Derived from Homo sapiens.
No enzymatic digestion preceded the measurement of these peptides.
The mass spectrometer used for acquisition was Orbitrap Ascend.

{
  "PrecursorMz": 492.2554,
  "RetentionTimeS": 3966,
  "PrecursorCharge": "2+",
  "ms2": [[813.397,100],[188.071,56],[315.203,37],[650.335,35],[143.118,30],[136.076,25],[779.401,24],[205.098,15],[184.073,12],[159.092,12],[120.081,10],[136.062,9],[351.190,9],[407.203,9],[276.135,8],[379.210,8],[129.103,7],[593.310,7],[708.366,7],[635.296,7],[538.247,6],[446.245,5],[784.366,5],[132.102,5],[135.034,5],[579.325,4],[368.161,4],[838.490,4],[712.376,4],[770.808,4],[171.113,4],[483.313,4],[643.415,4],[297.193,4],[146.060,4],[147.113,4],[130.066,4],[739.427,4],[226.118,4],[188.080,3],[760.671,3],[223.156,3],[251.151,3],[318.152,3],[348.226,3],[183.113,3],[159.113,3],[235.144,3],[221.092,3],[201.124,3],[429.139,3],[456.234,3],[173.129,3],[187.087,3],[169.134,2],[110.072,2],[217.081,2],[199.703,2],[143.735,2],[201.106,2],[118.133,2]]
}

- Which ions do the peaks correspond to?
  147.113 → y1
315.203 → y3
446.245 → y4
593.310 → y5
650.335 → y6
813.397 → y7
407.203 → y7^2+
171.113 → b2
129.103 → y1-18
201.124 → y2-17
297.193 → y3-18
143.118 → a2
205.098 → internal GF
221.092 → internal YG
368.161 → internal YGF
120.081 → imm F
136.076 → imm Y

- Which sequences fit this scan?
  1. AVYGFMPAK [0.99]

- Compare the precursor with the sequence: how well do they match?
  Theoretical m/z = 492.2546, thus error = +1.6 ppm.

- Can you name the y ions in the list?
  y1, y3, y4, y5, y6 and y7.

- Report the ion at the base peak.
  The peak at m/z 813.397 is assigned to y7, which represents the last 7 residues (YGFMPAK), charge 1+.

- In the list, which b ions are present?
  b2.